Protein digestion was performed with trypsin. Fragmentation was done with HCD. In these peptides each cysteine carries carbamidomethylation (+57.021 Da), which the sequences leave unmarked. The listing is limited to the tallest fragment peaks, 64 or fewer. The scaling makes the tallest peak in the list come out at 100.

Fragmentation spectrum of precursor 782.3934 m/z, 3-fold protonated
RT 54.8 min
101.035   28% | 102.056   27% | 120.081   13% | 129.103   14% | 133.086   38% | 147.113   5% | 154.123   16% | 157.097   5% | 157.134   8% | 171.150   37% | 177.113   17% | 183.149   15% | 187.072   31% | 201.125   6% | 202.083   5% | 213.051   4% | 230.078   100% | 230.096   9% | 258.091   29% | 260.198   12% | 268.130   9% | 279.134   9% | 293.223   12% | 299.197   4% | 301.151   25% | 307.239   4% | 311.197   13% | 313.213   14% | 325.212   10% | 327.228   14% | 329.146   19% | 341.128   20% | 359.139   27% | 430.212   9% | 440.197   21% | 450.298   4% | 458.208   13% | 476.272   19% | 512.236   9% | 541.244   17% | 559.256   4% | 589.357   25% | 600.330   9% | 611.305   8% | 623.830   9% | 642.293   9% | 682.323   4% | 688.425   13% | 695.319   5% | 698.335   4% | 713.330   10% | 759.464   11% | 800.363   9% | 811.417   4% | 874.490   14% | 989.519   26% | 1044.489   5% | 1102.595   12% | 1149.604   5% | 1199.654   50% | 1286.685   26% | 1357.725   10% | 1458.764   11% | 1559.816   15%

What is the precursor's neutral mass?
Result 2344.158 Da; calc: (m/z − 1.00728) × 3.

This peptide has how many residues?
It contains 22 residues.

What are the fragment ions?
{"230.078": "b2", "1199.654": "y11", "187.072": "internal DA", "258.091": "internal PC", "101.035": "b1", "102.056": "imm. E", "359.139": "internal PCT", "1286.685": "y12", "989.519": "y9", "301.151": "a3", "589.357": "y5", "341.128": "internal PCT-H2O", "476.272": "y4", "329.146": "b3", "1559.816": "y15", "874.490": "y8", "129.103": "y1-H2O", "688.425": "y6", "458.208": "internal VPCT", "260.198": "y2", "1102.595": "y10", "1458.764": "y14", "759.464": "y7", "1357.725": "y13", "230.096": "internal PC-CO", "512.236": "internal PLDDA", "600.330": "y11 2+", "611.305": "internal PLDDAV", "201.125": "internal TV", "202.083": "a2", "147.113": "y1", "559.256": "internal PCTVT"}

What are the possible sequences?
{"(+43.01)-GEVPCTVTTASPLDDAVLSELK": "85%"}